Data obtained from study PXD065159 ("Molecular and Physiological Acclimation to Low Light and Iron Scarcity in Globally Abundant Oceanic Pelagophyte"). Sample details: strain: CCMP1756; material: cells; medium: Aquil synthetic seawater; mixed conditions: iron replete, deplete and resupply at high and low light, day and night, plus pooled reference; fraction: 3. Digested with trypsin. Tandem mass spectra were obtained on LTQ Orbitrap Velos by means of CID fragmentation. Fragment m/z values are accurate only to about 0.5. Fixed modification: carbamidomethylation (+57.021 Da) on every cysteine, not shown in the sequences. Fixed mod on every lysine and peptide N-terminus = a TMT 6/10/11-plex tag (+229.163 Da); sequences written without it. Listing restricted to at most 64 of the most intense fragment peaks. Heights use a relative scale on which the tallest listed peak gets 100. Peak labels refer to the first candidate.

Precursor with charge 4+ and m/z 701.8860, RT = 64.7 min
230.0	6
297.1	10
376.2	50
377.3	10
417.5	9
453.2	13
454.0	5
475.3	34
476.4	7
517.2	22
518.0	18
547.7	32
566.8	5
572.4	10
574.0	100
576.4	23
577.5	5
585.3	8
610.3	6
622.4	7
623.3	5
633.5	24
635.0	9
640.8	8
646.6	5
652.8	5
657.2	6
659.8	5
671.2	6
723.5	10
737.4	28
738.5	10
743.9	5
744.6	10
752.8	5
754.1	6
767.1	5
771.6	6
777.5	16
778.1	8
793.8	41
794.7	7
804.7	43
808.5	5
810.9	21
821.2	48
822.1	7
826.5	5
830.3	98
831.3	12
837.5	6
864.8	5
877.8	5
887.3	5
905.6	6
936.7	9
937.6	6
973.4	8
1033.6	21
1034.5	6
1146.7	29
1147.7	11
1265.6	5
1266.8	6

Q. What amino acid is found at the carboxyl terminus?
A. K (lysine).

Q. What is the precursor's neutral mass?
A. From (m/z − 1.00728) × 4 we get 2803.515 Da.

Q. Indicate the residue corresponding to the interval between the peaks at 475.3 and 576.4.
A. They sit 101.1 apart, and that matches threonine (T) (residue mass 101.0).

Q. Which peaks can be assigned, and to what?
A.
* 574.0 = b9(2+)
* 830.3 = y14(2+)
* 376.2 = y1
* 821.2 = y14-18(2+)
* 793.8 = b13(2+)
* 475.3 = y2
* 1146.7 = b9
* 737.4 = b5
* 576.4 = y3
* 1033.6 = b8
* 777.5 = y5-17
* 1147.7 = b9+i
* 377.3 = y1+i
* 723.5 = y4
* 738.5 = b5+i
* 476.4 = y2+i
* 622.4 = b4
* 905.6 = b7
* 1034.5 = b8+i
* 743.9 = b12(2+)
* 566.8 = y9(2+)
* 577.5 = y3+i

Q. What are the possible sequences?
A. {"ASYADPAQLPDQVSPAIGAFTVK": "99%"}

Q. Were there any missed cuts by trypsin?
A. Zero missed sites.

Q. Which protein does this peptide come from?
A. Uncharacterized protein (PECAL_2P09180, A0A8J2SJ65), residues 467 to 489.

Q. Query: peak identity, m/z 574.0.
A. That's b9(2+) at m/z 574.0, in other words the first 9 residues (ASYADPAQL), charge 2+.

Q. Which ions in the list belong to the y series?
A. y1, y2, y3, y4, y9 and y14.